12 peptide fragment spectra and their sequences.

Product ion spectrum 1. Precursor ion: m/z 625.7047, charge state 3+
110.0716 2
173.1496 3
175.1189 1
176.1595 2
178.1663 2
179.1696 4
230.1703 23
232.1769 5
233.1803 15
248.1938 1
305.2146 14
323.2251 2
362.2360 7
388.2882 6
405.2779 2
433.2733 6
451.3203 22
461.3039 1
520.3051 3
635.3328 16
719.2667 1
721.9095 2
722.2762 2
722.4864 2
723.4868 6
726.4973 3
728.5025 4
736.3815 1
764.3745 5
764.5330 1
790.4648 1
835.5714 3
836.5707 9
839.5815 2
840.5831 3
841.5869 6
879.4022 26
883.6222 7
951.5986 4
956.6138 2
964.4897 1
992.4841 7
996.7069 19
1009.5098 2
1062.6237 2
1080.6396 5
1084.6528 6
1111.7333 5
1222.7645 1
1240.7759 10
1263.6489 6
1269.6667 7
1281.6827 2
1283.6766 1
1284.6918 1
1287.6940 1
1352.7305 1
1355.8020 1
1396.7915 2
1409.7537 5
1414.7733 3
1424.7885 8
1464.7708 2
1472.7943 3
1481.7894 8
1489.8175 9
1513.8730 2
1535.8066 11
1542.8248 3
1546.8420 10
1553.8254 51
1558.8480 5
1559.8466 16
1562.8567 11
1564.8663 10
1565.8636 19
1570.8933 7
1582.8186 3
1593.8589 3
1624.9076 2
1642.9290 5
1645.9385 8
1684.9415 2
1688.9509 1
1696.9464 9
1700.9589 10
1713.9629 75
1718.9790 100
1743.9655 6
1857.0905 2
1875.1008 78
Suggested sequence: [+304.2071]-GASDEDIK[+304.2071]K[+304.2071]
Match confidence: high, 99%
Backbone bonds with an ion: 8 of 8 | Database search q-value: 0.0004
Assigned peaks: 451.3203: y1, 883.6222: y2, 996.7069: y3, 1111.7333: y4, 1240.7759: y5, 1355.8020: y6, 1513.8730: y8, 362.2360: b1, 433.2733: b2, 520.3051: b3, 635.3328: b4, 764.3745: b5, 879.4022: b6, 992.4841: b7, 1424.7885: b8, 1222.7645: y5-H2O, 405.2779: a2, 736.3815: a5, 964.4897: a7, 1396.7915: a8, 1875.1008: p, 305.2146: whole tag

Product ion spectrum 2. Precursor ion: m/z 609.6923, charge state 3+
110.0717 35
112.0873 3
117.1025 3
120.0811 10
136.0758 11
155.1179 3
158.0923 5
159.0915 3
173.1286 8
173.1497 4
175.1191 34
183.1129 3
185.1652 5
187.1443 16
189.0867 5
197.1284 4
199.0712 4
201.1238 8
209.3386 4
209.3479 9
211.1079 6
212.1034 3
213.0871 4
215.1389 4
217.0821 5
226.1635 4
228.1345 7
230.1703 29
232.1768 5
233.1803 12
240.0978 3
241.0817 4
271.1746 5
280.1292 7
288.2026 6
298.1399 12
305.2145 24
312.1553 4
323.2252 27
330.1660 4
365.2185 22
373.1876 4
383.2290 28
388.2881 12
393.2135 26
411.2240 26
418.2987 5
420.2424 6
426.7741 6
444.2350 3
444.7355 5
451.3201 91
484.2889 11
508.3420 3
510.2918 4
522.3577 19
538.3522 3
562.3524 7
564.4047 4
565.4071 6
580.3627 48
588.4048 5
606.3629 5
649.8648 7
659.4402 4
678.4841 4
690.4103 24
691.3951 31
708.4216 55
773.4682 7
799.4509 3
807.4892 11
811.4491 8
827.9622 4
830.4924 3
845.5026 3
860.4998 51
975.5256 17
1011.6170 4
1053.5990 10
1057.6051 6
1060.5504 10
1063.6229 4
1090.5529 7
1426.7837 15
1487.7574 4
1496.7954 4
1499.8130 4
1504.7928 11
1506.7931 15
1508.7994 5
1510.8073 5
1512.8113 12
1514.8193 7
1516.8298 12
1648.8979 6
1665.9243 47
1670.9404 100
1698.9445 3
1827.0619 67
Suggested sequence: [+304.2071]-K[+304.2071]DDSPFQIIR
Match confidence: fairly high, 90%
Backbone bonds with an ion: 8 of 9 | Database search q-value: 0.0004
Assigned peaks: 175.1191: y1, 288.2026: y2, 773.4682: y6, 860.4998: y7, 975.5256: y8, 1090.5529: y9, 426.7741: b2++, 484.2889: b3++, 649.8648: b6++, 1426.7837: b7, 158.0923: y1-NH3, 271.1746: y2-NH3, 1827.0619: p, 112.0873: immonium R-NH3, 120.0811: immonium F, 305.2145: whole tag

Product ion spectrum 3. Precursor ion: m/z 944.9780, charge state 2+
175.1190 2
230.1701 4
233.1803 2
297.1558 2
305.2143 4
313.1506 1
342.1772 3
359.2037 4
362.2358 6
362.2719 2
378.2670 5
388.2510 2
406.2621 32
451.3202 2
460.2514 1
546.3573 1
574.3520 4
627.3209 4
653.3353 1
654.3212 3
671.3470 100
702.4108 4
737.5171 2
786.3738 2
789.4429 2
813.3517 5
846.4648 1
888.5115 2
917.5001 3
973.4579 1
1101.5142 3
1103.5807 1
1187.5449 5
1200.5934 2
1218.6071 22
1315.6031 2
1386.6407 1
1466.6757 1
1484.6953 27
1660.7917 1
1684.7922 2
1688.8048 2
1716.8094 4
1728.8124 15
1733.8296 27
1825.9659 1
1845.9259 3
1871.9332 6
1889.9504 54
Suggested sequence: [+304.2071]-TPAQSGAWDPNTPSR
Match confidence: high, 99%
Backbone bonds with an ion: 12 of 14 | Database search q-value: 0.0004
Assigned peaks: 175.1190: y1, 359.2037: y3, 460.2514: y4, 671.3470: y6, 786.3738: y7, 1187.5449: y11, 1315.6031: y12, 1386.6407: y13, 406.2621: b1, 574.3520: b3, 702.4108: b4, 789.4429: b5, 846.4648: b6, 917.5001: b7, 1103.5807: b8, 1218.6071: b9, 342.1772: y3-NH3, 653.3353: y6-H2O, 654.3212: y6-NH3, 1466.6757: y14-NH3, 1200.5934: b9-H2O, 378.2670: a1, 546.3573: a3, 297.1558: int. PAQ, 313.1506: int. PNT, 305.2143: whole tag

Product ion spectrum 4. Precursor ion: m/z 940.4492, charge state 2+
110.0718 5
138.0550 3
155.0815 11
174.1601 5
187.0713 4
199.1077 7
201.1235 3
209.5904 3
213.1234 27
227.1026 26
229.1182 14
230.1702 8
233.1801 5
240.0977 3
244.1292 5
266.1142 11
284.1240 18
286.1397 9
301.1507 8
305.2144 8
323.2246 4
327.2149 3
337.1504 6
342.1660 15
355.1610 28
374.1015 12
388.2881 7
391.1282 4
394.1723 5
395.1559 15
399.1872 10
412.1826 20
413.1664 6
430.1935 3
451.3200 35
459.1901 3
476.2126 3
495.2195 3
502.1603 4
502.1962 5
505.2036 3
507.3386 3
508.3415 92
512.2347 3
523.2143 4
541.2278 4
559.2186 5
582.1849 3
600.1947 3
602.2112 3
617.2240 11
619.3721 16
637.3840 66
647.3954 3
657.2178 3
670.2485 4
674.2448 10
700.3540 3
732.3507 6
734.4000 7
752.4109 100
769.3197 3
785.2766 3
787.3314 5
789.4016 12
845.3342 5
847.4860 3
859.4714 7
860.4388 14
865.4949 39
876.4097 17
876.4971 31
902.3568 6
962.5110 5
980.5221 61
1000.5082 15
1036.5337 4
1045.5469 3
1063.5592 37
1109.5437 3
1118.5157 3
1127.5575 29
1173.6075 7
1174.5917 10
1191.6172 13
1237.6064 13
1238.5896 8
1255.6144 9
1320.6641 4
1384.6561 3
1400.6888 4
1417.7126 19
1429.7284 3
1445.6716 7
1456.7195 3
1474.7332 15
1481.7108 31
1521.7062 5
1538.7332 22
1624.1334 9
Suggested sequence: [+42.0106]-AVEGPEQM[+15.9949]DLDEGK[+304.2071]
Match confidence: high, 99%
Backbone bonds with an ion: 12 of 13 | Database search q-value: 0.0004
Assigned peaks: 451.3200: y1, 508.3415: y2, 637.3840: y3, 752.4109: y4, 865.4949: y5, 980.5221: y6, 1127.5575: y7, 1255.6144: y8, 1384.6561: y9, 1481.7108: y10, 1538.7332: y11, 213.1234: b2, 342.1660: b3, 399.1872: b4, 619.3721: y3-H2O, 734.4000: y4-H2O, 847.4860: y5-H2O, 962.5110: y6-H2O, 1063.5592: y7-CH4SO, 1109.5437: y7-H2O, 1191.6172: y8-CH4SO, 1237.6064: y8-H2O, 1238.5896: y8-NH3, 1320.6641: y9-CH4SO, 1417.7126: y10-CH4SO, 732.3507: y10-H2O++, 1474.7332: y11-CH4SO, 1521.7062: y11-NH3, 155.0815: int. GP, 187.0713: int. EG, 199.1077: int. PE-CO, 201.1235: int. VE-CO, 227.1026: int. PE, 229.1182: int. VE, 266.1142: int. EGP-H2O, 284.1240: int. EGP, 286.1397: int. VEG, 337.1504: int. PEQ-H2O, 355.1610: int. PEQ, 391.1282: int. QM[+15.9949]D, 412.1826: int. GPEQ, 413.1664: int. EGPE, 502.1962: int. PEQM[+15.9949], 617.2240: int. PEQM[+15.9949]D, 305.2144: whole tag

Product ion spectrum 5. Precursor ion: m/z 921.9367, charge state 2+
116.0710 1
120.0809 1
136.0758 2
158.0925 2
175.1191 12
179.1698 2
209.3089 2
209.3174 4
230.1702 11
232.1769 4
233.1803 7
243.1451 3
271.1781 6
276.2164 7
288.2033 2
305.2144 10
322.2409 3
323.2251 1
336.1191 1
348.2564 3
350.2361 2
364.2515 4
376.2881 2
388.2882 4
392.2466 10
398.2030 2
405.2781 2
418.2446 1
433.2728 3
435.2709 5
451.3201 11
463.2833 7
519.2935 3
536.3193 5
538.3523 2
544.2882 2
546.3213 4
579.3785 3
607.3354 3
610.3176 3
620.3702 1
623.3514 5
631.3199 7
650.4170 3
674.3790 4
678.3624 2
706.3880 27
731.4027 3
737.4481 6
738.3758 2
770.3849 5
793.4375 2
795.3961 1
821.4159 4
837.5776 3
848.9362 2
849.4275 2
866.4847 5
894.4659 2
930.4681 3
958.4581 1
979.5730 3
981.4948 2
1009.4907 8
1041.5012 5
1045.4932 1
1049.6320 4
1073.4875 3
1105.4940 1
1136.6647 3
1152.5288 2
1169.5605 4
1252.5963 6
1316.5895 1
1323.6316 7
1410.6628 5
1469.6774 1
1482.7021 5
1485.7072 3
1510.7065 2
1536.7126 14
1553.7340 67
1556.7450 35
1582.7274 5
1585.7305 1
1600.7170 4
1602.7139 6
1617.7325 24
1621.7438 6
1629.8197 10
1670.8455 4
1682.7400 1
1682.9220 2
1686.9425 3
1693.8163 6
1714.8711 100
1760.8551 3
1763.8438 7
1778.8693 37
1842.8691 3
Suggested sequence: [+304.2071]-SAM[+15.9949]QGYDM[+15.9949]STFIR
Match confidence: fairly high, 90%
Backbone bonds with an ion: 12 of 12 | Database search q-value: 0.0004
Assigned peaks: 175.1191: y1, 288.2033: y2, 435.2709: y3, 536.3193: y4, 623.3514: y5, 770.3849: y6, 1105.4940: y9, 392.2466: b1, 463.2833: b2, 610.3176: b3, 738.3758: b4, 795.3961: b5, 958.4581: b6, 1073.4875: b7, 158.0925: y1-NH3, 271.1781: y2-NH3, 418.2446: y3-NH3, 519.2935: y4-NH3, 706.3880: y6-CH4SO, 821.4159: y7-CH4SO, 1041.5012: y9-CH4SO, 1169.5605: y10-CH4SO, 1316.5895: y11-CH4SO, 546.3213: b3-CH4SO, 674.3790: b4-CH4SO, 731.4027: b5-CH4SO, 894.4659: b6-CH4SO, 1009.4907: b7-CH4SO, 364.2515: a1, 930.4681: a6, 1045.4932: a7, 1842.8691: p, 120.0809: immonium F, 136.0758: immonium Y, 305.2144: whole tag

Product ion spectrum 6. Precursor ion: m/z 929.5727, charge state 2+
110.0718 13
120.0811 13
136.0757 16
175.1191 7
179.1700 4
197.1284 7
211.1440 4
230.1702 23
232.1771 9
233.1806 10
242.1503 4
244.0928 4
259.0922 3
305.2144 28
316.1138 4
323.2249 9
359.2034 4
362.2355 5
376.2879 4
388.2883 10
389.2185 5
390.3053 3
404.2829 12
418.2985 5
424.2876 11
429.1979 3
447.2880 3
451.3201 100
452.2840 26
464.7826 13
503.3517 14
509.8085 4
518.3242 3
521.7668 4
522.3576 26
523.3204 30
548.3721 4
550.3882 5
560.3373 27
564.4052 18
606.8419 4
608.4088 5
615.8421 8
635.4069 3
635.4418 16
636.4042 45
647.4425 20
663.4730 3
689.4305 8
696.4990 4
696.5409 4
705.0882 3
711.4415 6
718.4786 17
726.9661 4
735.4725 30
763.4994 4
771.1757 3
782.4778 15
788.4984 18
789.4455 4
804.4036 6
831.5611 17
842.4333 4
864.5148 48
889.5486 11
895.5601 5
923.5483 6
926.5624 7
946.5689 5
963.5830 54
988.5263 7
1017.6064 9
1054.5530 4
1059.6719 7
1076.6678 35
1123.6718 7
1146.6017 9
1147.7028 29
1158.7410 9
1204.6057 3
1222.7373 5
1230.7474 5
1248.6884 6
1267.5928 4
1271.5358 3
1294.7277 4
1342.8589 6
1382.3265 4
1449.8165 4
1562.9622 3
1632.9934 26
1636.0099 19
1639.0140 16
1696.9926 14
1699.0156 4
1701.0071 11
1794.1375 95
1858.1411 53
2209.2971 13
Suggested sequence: [+304.2071]-FALVEVIAM[+15.9949]IK[+304.2071]
Match confidence: high, 99%
Backbone bonds with an ion: 10 of 10 | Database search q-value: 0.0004
Assigned peaks: 451.3201: y1, 564.4052: y2, 711.4415: y3, 782.4778: y4, 895.5601: y5, 1123.6718: y7, 1222.7373: y8, 452.2840: b1, 523.3204: b2, 636.4042: b3, 735.4725: b4, 864.5148: b5, 963.5830: b6, 1076.6678: b7, 1147.7028: b8, 647.4425: y3-CH4SO, 718.4786: y4-CH4SO, 831.5611: y5-CH4SO, 1059.6719: y7-CH4SO, 1158.7410: y8-CH4SO, 1342.8589: y10-CH4SO, 1230.7474: b9-CH4SO, 424.2876: a1, 608.4088: a3, 1858.1411: p, 120.0811: immonium F, 305.2144: whole tag

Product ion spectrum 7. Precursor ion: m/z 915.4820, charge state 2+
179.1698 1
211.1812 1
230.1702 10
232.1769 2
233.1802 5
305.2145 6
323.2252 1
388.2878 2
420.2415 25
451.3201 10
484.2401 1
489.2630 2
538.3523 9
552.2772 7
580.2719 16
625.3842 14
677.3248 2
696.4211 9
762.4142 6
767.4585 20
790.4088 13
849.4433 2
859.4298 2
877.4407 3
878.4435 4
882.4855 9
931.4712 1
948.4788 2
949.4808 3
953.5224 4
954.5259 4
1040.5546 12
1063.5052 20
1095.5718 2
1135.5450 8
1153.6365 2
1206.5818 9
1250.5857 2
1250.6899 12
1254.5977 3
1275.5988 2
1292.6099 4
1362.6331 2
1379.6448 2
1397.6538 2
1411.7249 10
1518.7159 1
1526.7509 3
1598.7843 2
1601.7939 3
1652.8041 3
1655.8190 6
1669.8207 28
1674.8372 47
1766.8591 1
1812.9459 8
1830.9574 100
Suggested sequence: [+304.2071]-DC[+57.0215]PLSADAASSK[+304.2071]
Match confidence: high, 99%
Backbone bonds with an ion: 11 of 11 | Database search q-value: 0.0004
Assigned peaks: 451.3201: y1, 538.3523: y2, 625.3842: y3, 696.4211: y4, 767.4585: y5, 882.4855: y6, 953.5224: y7, 1040.5546: y8, 1153.6365: y9, 1250.6899: y10, 420.2415: b1, 580.2719: b2, 677.3248: b3, 790.4088: b4, 877.4407: b5, 948.4788: b6, 1063.5052: b7, 1292.6099: b10, 1379.6448: b11, 859.4298: b5-H2O, 552.2772: a2, 762.4142: a4, 849.4433: a5, 484.2401: int. PLSAD, 305.2145: whole tag, 954.5259: y7 isotope

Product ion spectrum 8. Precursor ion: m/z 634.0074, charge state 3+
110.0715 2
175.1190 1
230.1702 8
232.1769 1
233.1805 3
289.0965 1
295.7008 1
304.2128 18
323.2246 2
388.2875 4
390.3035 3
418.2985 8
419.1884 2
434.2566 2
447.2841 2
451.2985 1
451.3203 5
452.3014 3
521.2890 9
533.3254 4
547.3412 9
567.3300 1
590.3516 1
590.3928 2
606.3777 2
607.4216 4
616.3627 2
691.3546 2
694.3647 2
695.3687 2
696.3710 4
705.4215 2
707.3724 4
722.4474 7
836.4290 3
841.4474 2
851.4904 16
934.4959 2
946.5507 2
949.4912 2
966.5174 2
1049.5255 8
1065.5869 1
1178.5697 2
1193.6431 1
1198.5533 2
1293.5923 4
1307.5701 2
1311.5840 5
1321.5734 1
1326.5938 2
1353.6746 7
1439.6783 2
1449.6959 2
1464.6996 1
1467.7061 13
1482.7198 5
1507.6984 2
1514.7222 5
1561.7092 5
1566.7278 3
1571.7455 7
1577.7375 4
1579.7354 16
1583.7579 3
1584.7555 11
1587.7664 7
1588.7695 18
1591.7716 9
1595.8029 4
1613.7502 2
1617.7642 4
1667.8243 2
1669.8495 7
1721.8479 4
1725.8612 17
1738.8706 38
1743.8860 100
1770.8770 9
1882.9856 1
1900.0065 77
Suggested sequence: [+304.2071]-LEC[+57.0215]QVDEDRK[+304.2071]
Match confidence: high, 99%
Backbone bonds with an ion: 9 of 9 | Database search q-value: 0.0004
Assigned peaks: 451.3203: y1, 607.4216: y2, 304.2128: y2++, 722.4474: y3, 851.4904: y4, 966.5174: y5, 1065.5869: y6, 1193.6431: y7, 1353.6746: y8, 1482.7198: y9, 418.2985: b1, 547.3412: b2, 707.3724: b3, 934.4959: b5, 1049.5255: b6, 1178.5697: b7, 1293.5923: b8, 1449.6959: b9, 590.3928: y2-NH3, 295.7008: y2-NH3++, 705.4215: y3-NH3, 949.4912: y5-NH3, 1464.6996: y9-H2O, 390.3035: a1, 1900.0065: p

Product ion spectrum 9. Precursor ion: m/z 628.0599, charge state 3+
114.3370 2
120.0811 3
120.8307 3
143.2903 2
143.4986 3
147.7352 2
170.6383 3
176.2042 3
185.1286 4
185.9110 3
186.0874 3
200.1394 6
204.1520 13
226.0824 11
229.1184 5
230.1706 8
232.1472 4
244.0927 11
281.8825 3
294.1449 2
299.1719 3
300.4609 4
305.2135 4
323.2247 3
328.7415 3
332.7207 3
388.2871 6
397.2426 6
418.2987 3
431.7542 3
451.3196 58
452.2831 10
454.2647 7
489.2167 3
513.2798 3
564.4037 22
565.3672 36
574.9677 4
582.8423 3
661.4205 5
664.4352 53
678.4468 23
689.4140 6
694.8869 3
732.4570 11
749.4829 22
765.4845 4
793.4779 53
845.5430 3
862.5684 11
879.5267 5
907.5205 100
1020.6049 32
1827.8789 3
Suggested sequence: [+304.2071]-FLVENILANLK[+304.2071]
Match confidence: high, 99%
Backbone bonds with an ion: 10 of 10 | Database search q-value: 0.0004
Assigned peaks: 451.3196: y1, 564.4037: y2, 678.4468: y3, 749.4829: y4, 862.5684: y5, 452.2831: b1, 565.3672: b2, 664.4352: b3, 793.4779: b4, 907.5205: b5, 1020.6049: b6, 661.4205: y3-NH3, 732.4570: y4-NH3, 845.5430: y5-NH3, 765.4845: a4, 879.5267: a5, 185.1286: int. LA, 186.0874: int. AN, 226.0824: int. EN-H2O, 229.1184: int. VE, 244.0927: int. EN, 299.1719: int. LAN, 120.0811: immonium F, 305.2135: whole tag

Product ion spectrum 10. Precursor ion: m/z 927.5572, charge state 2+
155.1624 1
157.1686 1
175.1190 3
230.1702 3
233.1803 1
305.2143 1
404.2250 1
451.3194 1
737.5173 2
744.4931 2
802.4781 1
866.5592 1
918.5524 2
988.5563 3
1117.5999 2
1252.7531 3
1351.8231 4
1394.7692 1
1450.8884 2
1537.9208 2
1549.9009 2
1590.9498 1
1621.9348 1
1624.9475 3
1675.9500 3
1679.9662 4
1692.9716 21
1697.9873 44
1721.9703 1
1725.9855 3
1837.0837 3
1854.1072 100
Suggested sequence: [+304.2071]-K[+304.2071]EWSIVVSAAR
Match confidence: fairly high, 90%
Backbone bonds with an ion: 8 of 10 | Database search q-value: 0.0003
Assigned peaks: 175.1190: y1, 404.2250: y4, 802.4781: y8, 988.5563: y9, 1117.5999: y10, 737.5173: b1, 866.5592: b2, 1252.7531: b5, 1351.8231: b6, 1450.8884: b7, 1537.9208: b8, 1590.9498: b9-H2O, 918.5524: p-H2O++, 1854.1072: p, 305.2143: whole tag

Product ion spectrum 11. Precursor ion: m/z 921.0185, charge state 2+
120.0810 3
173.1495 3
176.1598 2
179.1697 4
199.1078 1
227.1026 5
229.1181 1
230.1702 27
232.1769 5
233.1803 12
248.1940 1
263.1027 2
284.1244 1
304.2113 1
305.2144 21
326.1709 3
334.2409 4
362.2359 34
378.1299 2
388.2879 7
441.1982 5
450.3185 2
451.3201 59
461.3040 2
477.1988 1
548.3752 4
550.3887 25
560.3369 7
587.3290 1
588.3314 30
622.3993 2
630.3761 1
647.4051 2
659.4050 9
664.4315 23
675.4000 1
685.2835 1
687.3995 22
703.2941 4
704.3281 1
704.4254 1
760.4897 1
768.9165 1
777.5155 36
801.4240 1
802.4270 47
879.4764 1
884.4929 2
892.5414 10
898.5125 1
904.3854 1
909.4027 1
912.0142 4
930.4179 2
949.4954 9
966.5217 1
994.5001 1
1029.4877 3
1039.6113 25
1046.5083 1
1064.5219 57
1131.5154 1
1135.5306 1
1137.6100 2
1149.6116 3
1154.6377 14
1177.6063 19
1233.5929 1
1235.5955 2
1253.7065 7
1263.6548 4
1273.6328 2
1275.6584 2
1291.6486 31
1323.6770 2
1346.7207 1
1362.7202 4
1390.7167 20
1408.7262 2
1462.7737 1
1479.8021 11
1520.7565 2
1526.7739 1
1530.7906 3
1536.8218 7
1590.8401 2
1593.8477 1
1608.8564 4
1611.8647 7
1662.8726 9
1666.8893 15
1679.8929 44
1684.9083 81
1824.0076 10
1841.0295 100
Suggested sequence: [+304.2071]-GPEVDFDLNVK[+304.2071]
Match confidence: high, 99%
Backbone bonds with an ion: 9 of 10 | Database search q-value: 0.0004
Assigned peaks: 451.3201: y1, 550.3887: y2, 664.4315: y3, 777.5155: y4, 892.5414: y5, 1039.6113: y6, 1154.6377: y7, 1253.7065: y8, 1479.8021: y10, 362.2359: b1, 588.3314: b3, 687.3995: b4, 802.4270: b5, 949.4954: b6, 1064.5219: b7, 1177.6063: b8, 1291.6486: b9, 1390.7167: b10, 647.4051: y3-NH3, 760.4897: y4-NH3, 1137.6100: y7-NH3, 1462.7737: y10-NH3, 1046.5083: b7-H2O, 1273.6328: b9-H2O, 334.2409: a1, 560.3369: a3, 659.4050: a4, 1149.6116: a8, 1263.6548: a9, 1362.7202: a10, 912.0142: p-H2O++, 1841.0295: p, 199.1078: int. PE-CO, 227.1026: int. PE, 229.1181: int. EV, 263.1027: int. DF, 326.1709: int. PEV, 378.1299: int. DFD, 441.1982: int. PEVD, 477.1988: int. VDFD, 703.2941: int. PEVDFD, 120.0810: immonium F, 305.2144: whole tag

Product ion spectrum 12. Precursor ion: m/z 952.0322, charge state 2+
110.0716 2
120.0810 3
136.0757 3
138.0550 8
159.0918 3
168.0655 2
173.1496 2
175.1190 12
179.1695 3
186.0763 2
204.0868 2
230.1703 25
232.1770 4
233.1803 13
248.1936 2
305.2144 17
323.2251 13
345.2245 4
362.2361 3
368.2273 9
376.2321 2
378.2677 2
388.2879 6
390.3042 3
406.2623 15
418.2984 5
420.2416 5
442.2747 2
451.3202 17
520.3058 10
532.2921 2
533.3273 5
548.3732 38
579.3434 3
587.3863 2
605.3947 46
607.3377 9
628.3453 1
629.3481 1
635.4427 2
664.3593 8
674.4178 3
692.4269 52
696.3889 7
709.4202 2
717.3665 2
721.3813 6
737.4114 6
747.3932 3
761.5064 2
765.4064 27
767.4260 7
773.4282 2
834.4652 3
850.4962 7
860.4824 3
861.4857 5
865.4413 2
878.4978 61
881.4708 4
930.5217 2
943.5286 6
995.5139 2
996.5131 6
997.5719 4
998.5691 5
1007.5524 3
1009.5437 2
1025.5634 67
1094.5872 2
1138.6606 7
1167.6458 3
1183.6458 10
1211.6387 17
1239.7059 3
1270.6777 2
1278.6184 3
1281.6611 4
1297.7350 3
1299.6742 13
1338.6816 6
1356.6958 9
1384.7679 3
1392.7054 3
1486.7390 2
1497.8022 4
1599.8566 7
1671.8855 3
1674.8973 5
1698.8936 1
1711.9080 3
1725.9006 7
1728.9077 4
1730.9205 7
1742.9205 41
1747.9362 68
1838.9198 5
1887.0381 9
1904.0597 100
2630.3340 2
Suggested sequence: [+304.2071]-TNSGTLFWSGPK[+304.2071]
Match confidence: high, 99%
Backbone bonds with an ion: 11 of 11 | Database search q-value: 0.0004
Assigned peaks: 451.3202: y1, 548.3732: y2, 605.3947: y3, 692.4269: y4, 1138.6606: y7, 1239.7059: y8, 1497.8022: y11, 406.2623: b1, 520.3058: b2, 607.3377: b3, 664.3593: b4, 765.4064: b5, 878.4978: b6, 1025.5634: b7, 1211.6387: b8, 587.3863: y3-H2O, 674.4178: y4-H2O, 861.4857: y5-NH3, 747.3932: b5-H2O, 860.4824: b6-H2O, 1007.5524: b7-H2O, 378.2677: a1, 579.3434: a3, 737.4114: a5, 850.4962: a6, 1183.6458: a8, 943.5286: p-NH3++, 120.0810: immonium F, 159.0918: immonium W, 305.2144: whole tag

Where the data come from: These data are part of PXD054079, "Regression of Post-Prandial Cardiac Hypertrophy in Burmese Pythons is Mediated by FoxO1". Sample source (organism): Python bivittatus. Proteolytic enzyme: trypsin. Spectra were acquired on Q Exactive HF-X. Charge deconvolution was applied to those fragments whose charge was readable.